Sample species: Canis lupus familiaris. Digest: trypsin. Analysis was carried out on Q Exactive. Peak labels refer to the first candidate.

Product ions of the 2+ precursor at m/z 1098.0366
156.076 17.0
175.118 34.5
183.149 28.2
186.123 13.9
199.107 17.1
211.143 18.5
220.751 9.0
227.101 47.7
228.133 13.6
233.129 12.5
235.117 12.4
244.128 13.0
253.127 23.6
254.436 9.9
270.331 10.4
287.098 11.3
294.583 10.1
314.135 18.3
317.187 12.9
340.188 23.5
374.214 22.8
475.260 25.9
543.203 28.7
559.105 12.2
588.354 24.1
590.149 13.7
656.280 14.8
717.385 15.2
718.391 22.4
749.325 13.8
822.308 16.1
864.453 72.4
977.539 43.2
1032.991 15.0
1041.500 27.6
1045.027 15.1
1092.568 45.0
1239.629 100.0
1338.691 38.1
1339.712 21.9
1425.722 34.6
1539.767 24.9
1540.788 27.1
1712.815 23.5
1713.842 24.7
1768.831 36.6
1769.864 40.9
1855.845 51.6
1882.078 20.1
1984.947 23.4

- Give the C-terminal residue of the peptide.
  That is arginine (R).

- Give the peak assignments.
  y1 +R (175.118); y3 +AA (317.187); y4 +G (374.214); y5 +T (475.260); y6 +L (588.354); y7 +E (717.385); y8 +F (864.453); y9 +I (977.539); y10 +D (1092.568); y11 +F (1239.629); y12 +V (1338.691); y13 +S (1425.722); y14 +N (1539.767); y17 +GGD (1768.831); y18 +S (1855.845); y19 +E (1984.947); y20(2+) +P (1041.500); b2 +LP (211.143); b3 +E (340.188); b7 (656.280); y20-NH3(2+) (1032.991); a2 (183.149); PE-CO internal (199.107); PE internal (227.101); GDN internal (287.098); PES internal (314.135); PESGGD internal (543.203)

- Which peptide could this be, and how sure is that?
  LPESGGDNSVFDIFELTGAAR
Chance of being right: 99%

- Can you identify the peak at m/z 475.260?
  The m/z 475.260 peak is y5, meaning the last 5 residues (TGAAR), charge 1+.

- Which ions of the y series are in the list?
  y1, y3, y4, y5, y6, y7, y8, y9, y10, y11, y12, y13, y14, y17, y18, y19 and y20.

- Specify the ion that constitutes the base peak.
  m/z 1239.629: y11, the last 11 residues (FDIFELTGAAR), charge 1+.

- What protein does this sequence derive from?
  Thrombospondin-1 (THBS1, A0A8I3PPU8), residues 309 to 329 (not unique: other genes encoding it, 1).